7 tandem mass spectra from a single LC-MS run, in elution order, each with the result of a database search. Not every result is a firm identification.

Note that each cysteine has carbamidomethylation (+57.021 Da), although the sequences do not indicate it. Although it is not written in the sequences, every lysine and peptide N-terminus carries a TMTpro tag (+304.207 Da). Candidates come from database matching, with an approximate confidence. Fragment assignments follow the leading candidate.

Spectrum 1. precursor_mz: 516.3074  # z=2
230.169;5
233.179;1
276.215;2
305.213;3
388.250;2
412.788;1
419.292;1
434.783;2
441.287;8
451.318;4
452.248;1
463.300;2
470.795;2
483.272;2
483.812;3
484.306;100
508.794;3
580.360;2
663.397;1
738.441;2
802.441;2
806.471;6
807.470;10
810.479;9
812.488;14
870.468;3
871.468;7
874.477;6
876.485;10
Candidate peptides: no peptide assigned
Observed mass: 1030.600 Da

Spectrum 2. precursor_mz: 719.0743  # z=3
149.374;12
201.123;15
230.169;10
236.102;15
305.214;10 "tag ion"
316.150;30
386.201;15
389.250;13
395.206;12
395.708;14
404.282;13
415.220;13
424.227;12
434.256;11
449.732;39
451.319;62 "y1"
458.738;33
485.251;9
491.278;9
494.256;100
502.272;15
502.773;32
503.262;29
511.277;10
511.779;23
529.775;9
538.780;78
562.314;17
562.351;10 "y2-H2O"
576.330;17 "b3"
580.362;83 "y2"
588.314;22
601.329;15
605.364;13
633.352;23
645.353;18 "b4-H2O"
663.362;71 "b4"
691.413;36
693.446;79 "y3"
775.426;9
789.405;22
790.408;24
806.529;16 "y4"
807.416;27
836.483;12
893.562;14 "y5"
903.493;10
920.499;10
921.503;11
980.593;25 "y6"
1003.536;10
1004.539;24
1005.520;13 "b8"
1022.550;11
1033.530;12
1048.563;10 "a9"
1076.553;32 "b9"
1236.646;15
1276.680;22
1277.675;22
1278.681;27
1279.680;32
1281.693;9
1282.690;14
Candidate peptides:
- AEASPSSAAVSSLIEK 99%
Formula: C81[13C]14H161N19[15N]4O32; Intensity explained: 31%; Observed mass: 2154.201 Da; Residues the ladder does not order: A1-A3, P5-A8

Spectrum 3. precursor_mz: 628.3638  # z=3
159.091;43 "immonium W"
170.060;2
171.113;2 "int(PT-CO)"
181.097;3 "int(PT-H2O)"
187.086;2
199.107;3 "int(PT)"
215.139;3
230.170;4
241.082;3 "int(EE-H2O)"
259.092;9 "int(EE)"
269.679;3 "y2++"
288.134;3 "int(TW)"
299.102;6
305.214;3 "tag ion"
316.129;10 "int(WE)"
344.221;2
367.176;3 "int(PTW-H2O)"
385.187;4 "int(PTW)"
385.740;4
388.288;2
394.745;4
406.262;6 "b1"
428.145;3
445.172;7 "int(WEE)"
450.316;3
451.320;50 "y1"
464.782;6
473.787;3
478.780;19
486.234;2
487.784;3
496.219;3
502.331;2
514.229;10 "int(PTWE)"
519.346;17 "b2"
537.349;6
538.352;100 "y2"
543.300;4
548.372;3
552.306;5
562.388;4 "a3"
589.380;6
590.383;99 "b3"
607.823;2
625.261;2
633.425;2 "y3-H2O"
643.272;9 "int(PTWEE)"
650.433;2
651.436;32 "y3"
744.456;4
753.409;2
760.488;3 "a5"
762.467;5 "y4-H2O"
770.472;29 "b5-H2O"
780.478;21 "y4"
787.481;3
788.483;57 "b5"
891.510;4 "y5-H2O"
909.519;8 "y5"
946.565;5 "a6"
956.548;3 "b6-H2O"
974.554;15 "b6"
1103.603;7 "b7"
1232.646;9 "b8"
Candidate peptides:
- TLAPTWEELSK 99%
Formula: C74[13C]14H141N15[15N]4O25; Intensity explained: 84%; Observed mass: 1882.070 Da; Residues the ladder does not order: P4-T5

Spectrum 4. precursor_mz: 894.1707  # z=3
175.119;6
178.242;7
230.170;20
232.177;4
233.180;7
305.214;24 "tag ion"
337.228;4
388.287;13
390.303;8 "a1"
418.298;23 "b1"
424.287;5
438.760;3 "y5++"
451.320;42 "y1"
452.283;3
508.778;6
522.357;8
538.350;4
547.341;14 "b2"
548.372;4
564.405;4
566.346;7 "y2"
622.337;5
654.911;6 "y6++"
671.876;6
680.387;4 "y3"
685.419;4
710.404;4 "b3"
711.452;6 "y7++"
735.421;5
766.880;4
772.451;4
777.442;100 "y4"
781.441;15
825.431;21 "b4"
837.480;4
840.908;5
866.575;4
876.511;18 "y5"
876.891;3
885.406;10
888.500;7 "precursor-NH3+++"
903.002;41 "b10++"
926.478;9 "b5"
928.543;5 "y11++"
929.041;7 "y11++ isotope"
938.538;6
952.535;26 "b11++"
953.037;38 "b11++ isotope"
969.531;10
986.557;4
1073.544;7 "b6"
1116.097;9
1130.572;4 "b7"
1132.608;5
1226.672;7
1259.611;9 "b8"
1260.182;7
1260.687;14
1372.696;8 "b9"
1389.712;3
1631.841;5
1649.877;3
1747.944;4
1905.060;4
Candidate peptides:
- IEYDTFGELKVPNDK 99%
Formula: C104[13C]21H197N21[15N]6O36; Intensity explained: 64%; Observed mass: 2679.490 Da; Residues the ladder does not order: none

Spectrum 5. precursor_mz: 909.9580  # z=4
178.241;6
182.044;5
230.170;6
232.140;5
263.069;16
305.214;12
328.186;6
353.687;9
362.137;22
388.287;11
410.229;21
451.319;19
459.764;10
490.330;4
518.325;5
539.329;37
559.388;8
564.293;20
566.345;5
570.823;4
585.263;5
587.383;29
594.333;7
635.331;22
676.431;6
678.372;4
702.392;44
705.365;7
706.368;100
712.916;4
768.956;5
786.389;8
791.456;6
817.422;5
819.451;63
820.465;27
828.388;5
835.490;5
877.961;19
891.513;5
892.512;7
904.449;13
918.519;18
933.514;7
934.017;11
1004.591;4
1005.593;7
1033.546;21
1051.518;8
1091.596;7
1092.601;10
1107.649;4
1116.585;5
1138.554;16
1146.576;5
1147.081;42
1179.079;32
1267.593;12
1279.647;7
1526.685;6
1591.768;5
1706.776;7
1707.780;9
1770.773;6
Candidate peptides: none found
Observed mass: 3635.803 Da
Part of the spectrum fits: SGDAAIVDM[+15.9949]VPGKPM[+15.9949]CVESFSDYPPLGR/4 at m/z 909.71, with y2 (232.140), y5 (539.329), b3 (564.293), b4 (635.331), y6 (702.392), b5 (706.368), y7 (817.422), b6 (819.451), y8 (904.449), b7 (918.519), b8 (1033.546), y9 (1051.518), y10 (1138.554), y11 (1267.593), b10 (1279.647), y13 (1526.685), y15 (1770.773)

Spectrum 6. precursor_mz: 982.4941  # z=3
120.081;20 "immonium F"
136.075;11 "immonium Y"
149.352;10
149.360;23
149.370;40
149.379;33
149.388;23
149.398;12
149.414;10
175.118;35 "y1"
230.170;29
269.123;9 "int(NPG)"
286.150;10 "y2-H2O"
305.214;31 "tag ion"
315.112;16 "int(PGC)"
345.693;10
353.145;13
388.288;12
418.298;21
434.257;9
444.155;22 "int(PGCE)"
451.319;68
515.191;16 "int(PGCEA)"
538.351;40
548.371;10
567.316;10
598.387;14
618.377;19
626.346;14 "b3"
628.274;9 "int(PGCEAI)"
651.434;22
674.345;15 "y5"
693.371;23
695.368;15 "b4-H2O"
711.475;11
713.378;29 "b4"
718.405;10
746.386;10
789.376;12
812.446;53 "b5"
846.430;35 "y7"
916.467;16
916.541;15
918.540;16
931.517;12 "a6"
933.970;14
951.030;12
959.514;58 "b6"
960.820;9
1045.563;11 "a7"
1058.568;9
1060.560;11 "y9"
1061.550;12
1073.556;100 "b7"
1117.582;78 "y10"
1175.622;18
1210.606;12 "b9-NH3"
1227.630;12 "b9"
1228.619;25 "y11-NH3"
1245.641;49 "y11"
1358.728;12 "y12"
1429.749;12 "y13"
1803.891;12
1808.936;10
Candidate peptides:
- SAYSVFNPGCEAIQGTLTAEQLER 99%
Formula: C121[13C]7H202N32[15N]2O43S; Intensity explained: 53%; Observed mass: 2944.460 Da; Residues the ladder does not order: S1-Y3, P8-G9, C10-E11, T16-L17, T18-A19, E20-E23

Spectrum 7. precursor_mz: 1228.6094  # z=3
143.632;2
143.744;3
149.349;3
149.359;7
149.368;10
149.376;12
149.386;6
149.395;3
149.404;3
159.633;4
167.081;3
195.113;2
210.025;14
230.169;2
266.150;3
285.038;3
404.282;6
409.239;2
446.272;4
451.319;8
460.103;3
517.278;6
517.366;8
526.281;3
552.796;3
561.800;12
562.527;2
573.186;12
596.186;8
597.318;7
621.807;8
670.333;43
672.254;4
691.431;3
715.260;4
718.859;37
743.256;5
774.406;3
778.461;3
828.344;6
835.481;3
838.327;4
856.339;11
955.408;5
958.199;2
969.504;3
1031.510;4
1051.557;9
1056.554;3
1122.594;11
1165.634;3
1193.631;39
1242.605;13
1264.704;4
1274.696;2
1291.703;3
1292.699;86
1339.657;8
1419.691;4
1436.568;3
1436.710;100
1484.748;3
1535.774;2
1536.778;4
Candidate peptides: unknown
Observed mass: 3682.806 Da

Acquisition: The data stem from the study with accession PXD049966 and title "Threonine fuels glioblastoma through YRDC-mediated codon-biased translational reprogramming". This one is from Homo sapiens. Recorded for this sample: strain: GSC456; material: glioblastoma stem cells; health: glioblastoma; fraction: 04. The proteins had been digested by trypsin. Spectra were acquired by HCD fragmentation; the instrument was Orbitrap Fusion Lumos.